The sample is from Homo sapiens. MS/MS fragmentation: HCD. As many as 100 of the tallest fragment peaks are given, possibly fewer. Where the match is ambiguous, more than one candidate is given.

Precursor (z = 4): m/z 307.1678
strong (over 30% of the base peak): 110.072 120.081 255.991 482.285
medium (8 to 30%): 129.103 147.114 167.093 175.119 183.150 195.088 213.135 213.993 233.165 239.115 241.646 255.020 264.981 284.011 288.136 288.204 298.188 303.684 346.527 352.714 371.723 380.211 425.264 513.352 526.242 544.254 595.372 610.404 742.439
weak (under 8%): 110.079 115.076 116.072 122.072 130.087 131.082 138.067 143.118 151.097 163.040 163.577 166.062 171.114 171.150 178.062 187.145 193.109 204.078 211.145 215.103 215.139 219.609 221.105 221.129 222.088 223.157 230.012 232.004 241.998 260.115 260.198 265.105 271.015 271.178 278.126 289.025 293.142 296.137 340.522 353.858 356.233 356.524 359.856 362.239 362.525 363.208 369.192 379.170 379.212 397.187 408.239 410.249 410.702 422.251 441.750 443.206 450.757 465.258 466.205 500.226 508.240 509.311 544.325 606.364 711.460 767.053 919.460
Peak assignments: {"110.072": "immonium H", "120.081": "immonium F", "143.118": "int. LG-CO", "163.577": "b3^2", "167.093": "int. HG-CO", "171.114": "int. LG", "175.119": "y1", "195.088": "int. HG", "213.135": "y3^2", "221.105": "int. TH-H2O", "239.115": "int. TH", "241.646": "y4^2", "271.178": "y2-NH3", "278.126": "int. THG-H2O", "288.204": "y2", "296.137": "int. THG", "298.188": "y5^2", "346.527": "y9^3", "363.208": "y6-NH3^2", "371.723": "y6^2", "380.211": "y10^3", "397.187": "int. THGT", "408.239": "y3-NH3", "422.251": "y7^2", "425.264": "y3", "441.750": "y8-H2O^2", "443.206": "int. HGTF", "450.757": "y8^2", "465.258": "y4-NH3", "466.205": "b5-H2O", "482.285": "y4", "595.372": "y5", "742.439": "y6"}
Proposed peptide: STHGTFLGHIR
Reliability: 0.99
Also possible: nothing close
Modified residues: none
Chemical formula: C54H84N18O15
Mass error: +4.7 ppm
Cleavages seen: 10 of 10
Taxon: Homo sapiens
Measured neutral mass: 1224.642 Da